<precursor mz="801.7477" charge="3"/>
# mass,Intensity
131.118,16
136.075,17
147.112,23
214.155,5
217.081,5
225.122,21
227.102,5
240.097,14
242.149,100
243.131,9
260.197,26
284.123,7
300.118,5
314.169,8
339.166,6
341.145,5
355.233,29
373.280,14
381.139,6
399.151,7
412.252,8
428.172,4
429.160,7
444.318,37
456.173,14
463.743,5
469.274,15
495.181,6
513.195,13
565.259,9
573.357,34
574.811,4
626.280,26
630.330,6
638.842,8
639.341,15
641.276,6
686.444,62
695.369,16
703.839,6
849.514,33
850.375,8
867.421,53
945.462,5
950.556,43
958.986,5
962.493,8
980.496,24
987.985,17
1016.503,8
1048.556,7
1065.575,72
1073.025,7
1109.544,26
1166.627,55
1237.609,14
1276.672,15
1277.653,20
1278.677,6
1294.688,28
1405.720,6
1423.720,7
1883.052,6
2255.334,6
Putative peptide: LQLGGPEGDLEQTDTYLEALLK
Probability correct: 0.99
Close rivals: nothing close
Theoretical neutral mass: 2402.2217 Da
Matched intensity: 84%
Backbone bonds with an ion: 18 of 21
Source protein: MORC family CW-type zinc finger protein 1 (MORC1, Q86VD1)
Species: Homo sapiens
Observed mass: 2402.221 Da
Order not shown by the fragments: L1-Q2, P6-E7, G8-D9
Peak identities:
y1 +K	147.112
y2 +L	260.197
y3 +L	373.280
y4 +A	444.318
y5 +E	573.357
y6 +L	686.444
y7 +Y	849.514
y8 +T	950.556
y9 +D	1065.575
y10 +T	1166.627
y11 +Q	1294.688
y12 +E	1423.720
b2 +LQ	242.149
b3 +L	355.233
b4 +G	412.252
b5 +G	469.274
b7 +PE	695.369
b9 +GD	867.421
b10 +L	980.496
b11 +E	1109.544
b12 +Q	1237.609
y9-NH3	1048.556
y10-H2O^2+	574.811
y11-H2O	1276.672
y11-NH3	1277.653
y11-H2O^2+	638.842
y11-NH3^2+	639.341
y12-H2O	1405.720
y17-H2O^2+	958.986
y18-NH3^2+	987.985
y19-NH3^2+	1016.503
y20-NH3^2+	1073.025
b2-NH3	225.122
b10-H2O	962.493
a2	214.155
int(TD)	217.081
int(PE)	227.102
int(LE)	243.131
int(GPE)	284.123
int(LEA)	314.169
int(GGPE)	341.145
int(PEGD)	399.151
int(PEGDLE)	641.276
imm Y	136.075

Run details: Source organism: Homo sapiens. Enzyme: trypsin. For these spectra the fragmentation method was HCD.